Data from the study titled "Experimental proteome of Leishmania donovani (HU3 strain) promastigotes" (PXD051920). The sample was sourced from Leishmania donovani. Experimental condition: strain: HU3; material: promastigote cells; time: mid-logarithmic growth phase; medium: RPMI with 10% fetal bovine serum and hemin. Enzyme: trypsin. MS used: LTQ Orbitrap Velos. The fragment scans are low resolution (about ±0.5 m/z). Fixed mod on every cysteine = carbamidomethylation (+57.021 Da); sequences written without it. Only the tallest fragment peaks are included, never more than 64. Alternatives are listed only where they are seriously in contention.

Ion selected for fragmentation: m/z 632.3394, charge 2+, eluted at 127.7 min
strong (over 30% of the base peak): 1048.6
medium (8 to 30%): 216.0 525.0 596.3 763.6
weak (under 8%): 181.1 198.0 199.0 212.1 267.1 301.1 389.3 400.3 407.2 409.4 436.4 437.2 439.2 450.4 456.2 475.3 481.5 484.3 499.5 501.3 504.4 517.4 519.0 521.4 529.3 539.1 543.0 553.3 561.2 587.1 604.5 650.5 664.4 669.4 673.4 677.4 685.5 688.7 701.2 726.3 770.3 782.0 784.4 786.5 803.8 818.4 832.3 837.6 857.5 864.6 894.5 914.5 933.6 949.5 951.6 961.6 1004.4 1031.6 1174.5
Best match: SQPSTLENFLK (99%)
Modifications: none
Monoisotopic mass: 1262.6507 Da
Precursor mass error: +10.7 ppm
Share of listed intensity explained: 62%
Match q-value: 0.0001
Measured neutral mass: 1262.664 Da
Interpreted peaks:
| m/z | ion |
|---|---|
| 216.0 | b2 |
| 389.3 | y3-H2O |
| 400.3 | b4 |
| 407.2 | y3 |
| 484.3 | b5-NH3 |
| 501.3 | b5 |
| 521.4 | y4 |
| 525.0 | y9²⁺ |
| 596.3 | b6-H2O |
| 650.5 | y5 |
| 726.3 | b7-NH3 |
| 763.6 | y6 |
| 857.5 | b8 |
| 864.6 | y7 |
| 933.6 | y8-H2O |
| 951.6 | y8 |
| 1031.6 | y9-NH3 |
| 1048.6 | y9 |